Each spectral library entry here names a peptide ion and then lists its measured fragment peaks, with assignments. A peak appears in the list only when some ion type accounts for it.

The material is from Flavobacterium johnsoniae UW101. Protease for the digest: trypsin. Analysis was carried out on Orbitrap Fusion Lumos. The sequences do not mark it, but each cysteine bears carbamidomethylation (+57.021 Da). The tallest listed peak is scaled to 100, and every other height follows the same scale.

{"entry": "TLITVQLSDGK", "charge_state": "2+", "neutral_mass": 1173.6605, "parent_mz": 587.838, "mz": [129.102, 187.144, 204.134, 215.139, 406.194, 519.278, 630.308, 647.335, 746.404, 830.429, 847.452, 960.536], "intensity": [18, 100, 11, 66, 16, 9, 11, 16, 24, 9, 58, 37], "label": ["y1-H2O", "a2", "y2", "b2", "y4", "y5", "y6-NH3", "y6", "y7", "y8-NH3", "y8", "y9"]}
Reliability: 99%

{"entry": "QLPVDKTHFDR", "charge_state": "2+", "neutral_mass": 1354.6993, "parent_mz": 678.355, "mz": [169.133, 175.118, 197.128, 214.155, 224.138, 312.155, 557.786, 574.271, 669.351, 669.843, 675.318, 803.416, 918.445, 1114.561], "intensity": [15, 20, 28, 40, 16, 17, 69, 15, 12, 23, 27, 22, 33, 100], "label": ["int. PV-CO", "y1", "int. PV", "a2", "b2-H2O", "int. PVD", "y9²⁺", "y4", "precursor-H2O²⁺", "precursor-NH3²⁺", "y5", "y6", "y7", "y9"]}
Reliability: 99%

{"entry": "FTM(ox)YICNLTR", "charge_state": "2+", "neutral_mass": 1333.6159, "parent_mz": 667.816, "mz": [120.080, 136.075, 175.118, 221.128, 228.133, 231.112, 249.090, 249.123, 276.166, 283.110, 311.106, 378.147, 396.158, 412.153, 424.190, 503.293, 531.226, 559.220, 663.324, 776.408, 939.470, 1022.507, 1086.504, 1123.549, 1187.551], "intensity": [25, 19, 19, 20, 7, 4, 10, 7, 10, 9, 6, 9, 11, 4, 4, 10, 5, 5, 78, 61, 100, 42, 20, 4, 4], "label": ["immonium F", "immonium Y", "y1", "a2", "int. NL", "b2-H2O", "int. TM(ox)", "b2", "y2", "int. M(ox)Y-CO", "int. M(ox)Y", "b3-H2O", "b3", "int. TM(ox)Y", "int. M(ox)YI", "y4", "a4", "b4", "y5", "y6", "y7", "y8-CH4SO", "y8", "y9-CH4SO", "y9"]}
Reliability: 99%

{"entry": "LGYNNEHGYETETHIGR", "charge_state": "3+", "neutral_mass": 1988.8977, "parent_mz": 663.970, "mz": [171.112, 175.118, 232.140, 239.112, 241.645, 250.116, 278.112, 292.169, 345.223, 407.211, 482.283, 581.781, 582.284, 583.331, 650.307, 658.301, 712.375, 771.848, 813.419, 820.361, 828.874, 910.402, 910.904, 929.905, 930.400, 938.913, 942.461, 1105.522, 1162.545, 1299.603], "intensity": [13, 21, 21, 9, 9, 8, 16, 11, 35, 11, 31, 10, 11, 33, 51, 17, 17, 16, 43, 25, 15, 21, 27, 17, 29, 100, 31, 20, 87, 19], "label": ["b2", "y1", "y2", "int. TH", "y4²⁺", "int. YN-CO", "int. YN", "y5²⁺", "y3", "y7²⁺", "y4", "y10²⁺", "y10²⁺ 13C", "y5", "y11²⁺", "precursor-NH3³⁺", "y6", "y13²⁺", "y7", "y14-NH3²⁺", "y14²⁺", "y15²⁺", "y15²⁺ 13C", "y16-H2O²⁺", "y16-NH3²⁺", "y16²⁺", "y8", "y9", "y10", "y11"]}
Reliability: 99%